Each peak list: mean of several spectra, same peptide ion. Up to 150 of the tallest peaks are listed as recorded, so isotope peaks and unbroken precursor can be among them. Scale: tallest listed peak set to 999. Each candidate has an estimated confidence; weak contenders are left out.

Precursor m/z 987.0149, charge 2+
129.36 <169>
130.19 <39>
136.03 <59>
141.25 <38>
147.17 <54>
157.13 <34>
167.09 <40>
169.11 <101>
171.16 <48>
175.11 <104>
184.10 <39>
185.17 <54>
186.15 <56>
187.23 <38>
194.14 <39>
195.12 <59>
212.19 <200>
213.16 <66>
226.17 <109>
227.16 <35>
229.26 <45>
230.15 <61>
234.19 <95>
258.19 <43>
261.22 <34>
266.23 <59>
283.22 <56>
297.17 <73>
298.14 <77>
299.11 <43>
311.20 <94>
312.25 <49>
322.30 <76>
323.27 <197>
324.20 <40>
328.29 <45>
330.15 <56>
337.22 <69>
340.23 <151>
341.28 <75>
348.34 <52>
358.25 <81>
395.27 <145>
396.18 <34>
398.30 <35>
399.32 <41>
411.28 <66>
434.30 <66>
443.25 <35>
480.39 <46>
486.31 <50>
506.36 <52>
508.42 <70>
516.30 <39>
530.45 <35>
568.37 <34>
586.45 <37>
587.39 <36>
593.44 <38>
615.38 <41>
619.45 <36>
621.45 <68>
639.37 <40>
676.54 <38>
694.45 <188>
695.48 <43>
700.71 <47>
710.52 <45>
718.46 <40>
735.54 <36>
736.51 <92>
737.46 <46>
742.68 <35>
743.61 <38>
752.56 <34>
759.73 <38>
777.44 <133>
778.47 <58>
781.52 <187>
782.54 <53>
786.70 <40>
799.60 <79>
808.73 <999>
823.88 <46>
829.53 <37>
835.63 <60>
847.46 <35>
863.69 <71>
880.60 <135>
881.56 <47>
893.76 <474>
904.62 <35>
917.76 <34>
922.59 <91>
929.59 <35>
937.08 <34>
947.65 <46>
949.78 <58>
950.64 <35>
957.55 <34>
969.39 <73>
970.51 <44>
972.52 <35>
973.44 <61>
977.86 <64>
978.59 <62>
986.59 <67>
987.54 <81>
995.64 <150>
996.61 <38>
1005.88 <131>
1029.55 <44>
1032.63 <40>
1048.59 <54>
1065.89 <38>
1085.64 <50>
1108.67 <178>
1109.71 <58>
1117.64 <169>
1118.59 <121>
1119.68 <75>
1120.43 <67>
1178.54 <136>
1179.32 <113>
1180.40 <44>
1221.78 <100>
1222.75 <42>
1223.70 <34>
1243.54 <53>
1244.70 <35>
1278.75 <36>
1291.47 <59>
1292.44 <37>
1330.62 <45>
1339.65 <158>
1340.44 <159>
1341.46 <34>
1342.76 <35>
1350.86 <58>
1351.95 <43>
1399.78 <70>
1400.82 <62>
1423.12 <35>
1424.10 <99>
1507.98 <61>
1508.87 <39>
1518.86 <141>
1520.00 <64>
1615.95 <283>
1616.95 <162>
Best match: QTQPPAEILDVSPYSLSK, 0.98
PTMs: none
Intensity explained: 33%
Bond coverage: 13 of 17
Matched peaks: 147.17 = y1, 212.19 = b2-18, 230.15 = b2, 234.19 = y2, 340.23 = b3-18, 358.25 = b3, 434.30 = y4, 694.45 = y6, 695.48 = y6+i, 752.56 = b7, 781.52 = y7, 782.54 = y7+i, 808.73 = y15^2, 847.46 = b8-18, 880.60 = y8, 881.56 = y8+i, 995.64 = y9, 996.61 = y9+i, 1108.67 = y10, 1109.71 = y10+i, 1221.78 = y11, 1222.75 = y11+i, 1350.86 = y12, 1351.95 = y12+i, 1518.86 = y14, 1520.00 = y14+i, 1615.95 = y15, 1616.95 = y15+i

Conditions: Sample species: Zea mays. MS/MS fragmentation: HCD. Fragment m/z values are accurate only to about 0.5.